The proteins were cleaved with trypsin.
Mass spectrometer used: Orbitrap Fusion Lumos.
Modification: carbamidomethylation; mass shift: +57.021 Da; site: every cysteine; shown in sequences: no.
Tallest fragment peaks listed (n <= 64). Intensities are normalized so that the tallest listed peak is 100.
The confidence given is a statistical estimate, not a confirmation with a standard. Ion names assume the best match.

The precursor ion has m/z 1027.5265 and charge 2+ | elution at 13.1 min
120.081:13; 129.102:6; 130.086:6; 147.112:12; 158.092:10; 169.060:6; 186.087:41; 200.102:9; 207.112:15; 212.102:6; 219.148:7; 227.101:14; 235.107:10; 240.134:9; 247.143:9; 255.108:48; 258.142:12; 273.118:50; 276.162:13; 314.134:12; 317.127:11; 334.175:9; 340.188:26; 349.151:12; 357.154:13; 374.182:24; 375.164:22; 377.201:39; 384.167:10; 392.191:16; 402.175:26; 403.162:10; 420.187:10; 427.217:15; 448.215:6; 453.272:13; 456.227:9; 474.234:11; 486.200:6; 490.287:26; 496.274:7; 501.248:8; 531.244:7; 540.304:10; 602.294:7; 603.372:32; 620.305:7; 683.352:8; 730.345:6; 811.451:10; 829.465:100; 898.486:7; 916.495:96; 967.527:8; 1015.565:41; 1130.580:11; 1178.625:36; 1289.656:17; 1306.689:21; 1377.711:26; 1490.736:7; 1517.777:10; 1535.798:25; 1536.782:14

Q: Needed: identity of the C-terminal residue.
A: K (lysine).

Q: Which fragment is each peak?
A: y1 +K = 147.112 | y3 +TE = 377.201 | y4 +L = 490.287 | y5 +L = 603.372 | y7 +PE = 829.465 | y8 +S = 916.495 | y9 +V = 1015.565 | y10 +Y = 1178.625 | y11 +Q = 1306.689 | y12 +A = 1377.711 | y14 +GT = 1535.798 | b2 +AN = 186.087 | b3 +S = 273.118 | b4 +F = 420.187 | y1-H2O = 129.102 | y1-NH3 = 130.086 | y2-H2O = 258.142 | y7-H2O = 811.451 | y8-H2O = 898.486 | y11-NH3 = 1289.656 | y14-H2O = 1517.777 | b2-NH3 = 169.060 | b3-H2O = 255.108 | b4-H2O = 402.175 | b4-NH3 = 403.162 | b5-H2O = 501.248 | b8-H2O = 730.345 | a2 = 158.092 | a4 = 392.191 | internal AQ = 200.102 | internal SF-CO = 207.112 | internal FV-CO = 219.148 | internal PE = 227.101 | internal SF = 235.107 | internal FV = 247.143 | internal SPE = 314.134 | internal SFV = 334.175 | internal PEL = 340.188 | internal NSF = 349.151 | internal SPEL = 427.217 | internal NSFV = 448.215 | internal PELL = 453.272 | imm(F) = 120.081

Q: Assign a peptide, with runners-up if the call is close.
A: ANSFVGTAQYVSPELLTEK
Conf.: almost certain, 99%

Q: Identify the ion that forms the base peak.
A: m/z 829.465 is due to y7, that is, the last 7 residues (PELLTEK), charge 1+.